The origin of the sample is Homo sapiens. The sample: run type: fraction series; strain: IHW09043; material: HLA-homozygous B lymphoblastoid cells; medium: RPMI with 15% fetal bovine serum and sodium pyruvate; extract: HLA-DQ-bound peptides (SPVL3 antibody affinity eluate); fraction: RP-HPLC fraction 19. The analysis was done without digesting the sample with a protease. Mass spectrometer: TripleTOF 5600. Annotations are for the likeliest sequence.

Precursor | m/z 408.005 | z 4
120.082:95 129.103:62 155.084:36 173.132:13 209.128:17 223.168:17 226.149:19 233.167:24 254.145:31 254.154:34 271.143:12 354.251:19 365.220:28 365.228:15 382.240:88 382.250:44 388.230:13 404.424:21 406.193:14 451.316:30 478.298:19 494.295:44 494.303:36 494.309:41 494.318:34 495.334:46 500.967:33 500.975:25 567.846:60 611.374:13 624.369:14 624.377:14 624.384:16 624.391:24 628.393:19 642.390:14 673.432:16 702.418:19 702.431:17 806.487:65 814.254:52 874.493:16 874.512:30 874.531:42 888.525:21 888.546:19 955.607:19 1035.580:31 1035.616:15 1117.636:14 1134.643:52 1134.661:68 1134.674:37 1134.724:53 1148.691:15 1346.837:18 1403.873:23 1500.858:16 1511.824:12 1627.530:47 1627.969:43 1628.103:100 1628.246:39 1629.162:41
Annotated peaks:
mz,ion
874.531,y7
494.309,y8 2+
1134.674,y9
567.846,y9 2+
624.384,y10 2+
1346.837,y11
1403.873,y12
702.431,y12 2+
500.975,y13 3+
382.240,b4
495.334,b5
642.390,b6
1117.636,y9-NH3
209.128,b2-NH3
365.220,b4-NH3
478.298,b5-NH3
624.391,b6-H2O
354.251,a4
120.082,immonium F
Sequence: KPGVIFLTKRSRQV [secure]
Mods: none; Formula: C74H129N23O18; Monoisotopic mass: 1627.9886 Da; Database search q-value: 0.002